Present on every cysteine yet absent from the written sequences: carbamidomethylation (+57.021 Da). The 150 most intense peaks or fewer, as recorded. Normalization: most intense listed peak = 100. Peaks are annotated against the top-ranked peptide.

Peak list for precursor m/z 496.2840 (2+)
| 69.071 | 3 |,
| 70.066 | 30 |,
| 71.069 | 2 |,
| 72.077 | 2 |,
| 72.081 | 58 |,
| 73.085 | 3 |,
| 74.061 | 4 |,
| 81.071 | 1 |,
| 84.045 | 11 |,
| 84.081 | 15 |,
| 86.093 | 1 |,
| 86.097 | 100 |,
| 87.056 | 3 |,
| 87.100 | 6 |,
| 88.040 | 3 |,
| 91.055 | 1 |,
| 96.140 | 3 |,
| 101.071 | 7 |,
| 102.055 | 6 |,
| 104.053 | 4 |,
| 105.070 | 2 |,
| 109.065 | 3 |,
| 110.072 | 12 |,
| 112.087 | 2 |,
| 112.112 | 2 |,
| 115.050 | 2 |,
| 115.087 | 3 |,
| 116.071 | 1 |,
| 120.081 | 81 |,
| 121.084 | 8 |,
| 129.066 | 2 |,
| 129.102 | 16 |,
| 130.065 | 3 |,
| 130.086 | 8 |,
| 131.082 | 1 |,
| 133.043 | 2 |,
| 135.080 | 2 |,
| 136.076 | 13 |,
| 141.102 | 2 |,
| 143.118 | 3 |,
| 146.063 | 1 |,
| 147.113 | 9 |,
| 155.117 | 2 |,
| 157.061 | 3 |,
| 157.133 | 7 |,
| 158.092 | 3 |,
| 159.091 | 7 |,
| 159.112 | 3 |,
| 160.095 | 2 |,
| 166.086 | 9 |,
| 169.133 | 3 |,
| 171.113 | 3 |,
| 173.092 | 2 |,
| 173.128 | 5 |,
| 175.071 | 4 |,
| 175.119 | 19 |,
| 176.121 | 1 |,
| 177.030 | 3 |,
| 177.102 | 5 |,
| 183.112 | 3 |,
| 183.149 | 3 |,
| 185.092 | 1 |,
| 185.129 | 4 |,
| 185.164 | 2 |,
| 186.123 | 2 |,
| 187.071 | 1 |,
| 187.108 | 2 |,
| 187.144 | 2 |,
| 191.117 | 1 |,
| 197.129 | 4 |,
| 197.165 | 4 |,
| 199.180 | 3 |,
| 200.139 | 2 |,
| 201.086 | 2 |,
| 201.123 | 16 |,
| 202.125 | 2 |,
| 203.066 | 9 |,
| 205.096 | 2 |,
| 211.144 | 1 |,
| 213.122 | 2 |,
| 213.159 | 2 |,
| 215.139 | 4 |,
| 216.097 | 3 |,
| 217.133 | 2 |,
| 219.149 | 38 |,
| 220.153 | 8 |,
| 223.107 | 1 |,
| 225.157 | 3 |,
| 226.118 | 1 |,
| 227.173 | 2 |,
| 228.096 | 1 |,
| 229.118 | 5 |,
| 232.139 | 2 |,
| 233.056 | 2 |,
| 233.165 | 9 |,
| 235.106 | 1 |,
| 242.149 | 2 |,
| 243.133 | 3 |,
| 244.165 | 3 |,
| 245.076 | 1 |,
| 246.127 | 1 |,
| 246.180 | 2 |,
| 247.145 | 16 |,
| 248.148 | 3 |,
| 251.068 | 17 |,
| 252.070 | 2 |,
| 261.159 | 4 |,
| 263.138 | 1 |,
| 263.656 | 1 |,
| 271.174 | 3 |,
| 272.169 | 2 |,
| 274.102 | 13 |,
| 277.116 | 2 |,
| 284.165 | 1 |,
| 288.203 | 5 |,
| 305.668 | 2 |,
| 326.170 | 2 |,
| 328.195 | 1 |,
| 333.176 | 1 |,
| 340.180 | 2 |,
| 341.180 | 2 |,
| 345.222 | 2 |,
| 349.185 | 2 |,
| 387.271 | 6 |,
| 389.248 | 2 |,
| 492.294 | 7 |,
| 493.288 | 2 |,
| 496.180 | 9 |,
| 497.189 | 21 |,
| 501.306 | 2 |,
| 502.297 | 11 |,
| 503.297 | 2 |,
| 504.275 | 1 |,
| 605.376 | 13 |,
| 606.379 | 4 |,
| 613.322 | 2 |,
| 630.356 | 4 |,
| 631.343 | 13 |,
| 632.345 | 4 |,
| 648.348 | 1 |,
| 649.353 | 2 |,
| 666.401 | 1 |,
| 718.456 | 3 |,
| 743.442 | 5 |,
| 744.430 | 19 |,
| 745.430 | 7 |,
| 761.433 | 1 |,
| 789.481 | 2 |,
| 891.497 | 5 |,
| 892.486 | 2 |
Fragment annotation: y1 +R (175.12) | y2 +G (232.14) | y3 +L (345.22) | y4 +F (492.29) | y5 +L (605.38) | y6 +I (718.46) | y7 +A (789.48) | b2 +SD (203.07) | b3 +A (274.10) | y1-NH3 (158.09) | y3-NH3 (328.20) | a2 (175.07) | L/I immonium (86.10) | D immonium (88.04) | R-NH3 immonium (112.09) | F immonium (120.08) | L/I immonium M+1 (87.10) | F immonium M+1 (121.08) | y1 M+1 (176.12) | y5 M+1 (606.38)
Shortlist:
1) SDAILFLGR, probability 0.99
Modifications: none | Matched intensity: 31% | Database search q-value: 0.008 | Order taken from the database: S1-D2

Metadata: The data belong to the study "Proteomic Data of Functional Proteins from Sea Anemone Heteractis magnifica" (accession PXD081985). Proteins of the sea anemone Heteractis magnifica tentacle and column were profiled by integrating transcriptome and shotgun proteomics to catalogue venom and functional protein families. This deposit holds tissue proteome runs; the tissues were compared descriptively. Cleavage enzyme: trypsin. MS2 spectra: HCD, acquired on Q Exactive.